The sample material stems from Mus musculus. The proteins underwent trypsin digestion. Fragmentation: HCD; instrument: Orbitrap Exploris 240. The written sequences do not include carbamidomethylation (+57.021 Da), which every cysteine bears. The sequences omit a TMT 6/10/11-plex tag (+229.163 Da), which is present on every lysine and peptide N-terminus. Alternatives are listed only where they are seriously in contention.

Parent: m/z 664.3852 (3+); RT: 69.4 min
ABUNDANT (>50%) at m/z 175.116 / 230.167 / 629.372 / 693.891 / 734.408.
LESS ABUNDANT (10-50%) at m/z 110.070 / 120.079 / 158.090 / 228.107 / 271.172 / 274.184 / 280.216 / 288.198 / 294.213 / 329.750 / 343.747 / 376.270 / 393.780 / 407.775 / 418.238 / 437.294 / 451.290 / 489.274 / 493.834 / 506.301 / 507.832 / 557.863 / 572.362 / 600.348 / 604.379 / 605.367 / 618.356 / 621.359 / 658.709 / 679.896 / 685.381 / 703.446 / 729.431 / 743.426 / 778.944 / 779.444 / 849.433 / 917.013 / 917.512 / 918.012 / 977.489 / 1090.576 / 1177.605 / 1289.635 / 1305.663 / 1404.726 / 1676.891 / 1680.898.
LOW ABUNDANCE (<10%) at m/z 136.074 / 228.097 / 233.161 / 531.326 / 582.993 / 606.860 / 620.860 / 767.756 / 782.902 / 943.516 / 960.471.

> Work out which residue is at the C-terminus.
R, arginine.

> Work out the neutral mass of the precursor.
First m/z − 1.00728, then × 3: 1990.134 Da.

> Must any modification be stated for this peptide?
None to report.

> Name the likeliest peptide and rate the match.
KVQSLQDEVAFLR (prob. 0.99)

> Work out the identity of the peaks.
175.116: y1+, 288.198: y2+, 506.301: y4+, 605.367: y5+, 734.408: y6+, 849.433: y7+, 977.489: y8+, 1090.576: y9+, 1177.605: y10+, 1305.663: y11+, 1404.726: y12+, 294.213: b1++, 343.747: b2++, 407.775: b3++, 451.290: b4++, 507.832: b5++, 629.372: b7++, 693.891: b8++, 743.426: b9++, 778.944: b10++, 158.090: y1-NH3+, 271.172: y2-NH3+, 418.238: y3-NH3+, 489.274: y4-NH3+, 960.471: y8-NH3+, 620.860: b7-NH3++, 685.381: b8-NH3++, 658.709: p-NH3+++, 120.079: immonium F, 230.167: intact tag, 621.359: b7-NH3++ M+1, 779.444: b10++ M+1

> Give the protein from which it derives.
Neurofilament medium polypeptide (Nefm, P08553), residues 221 to 233.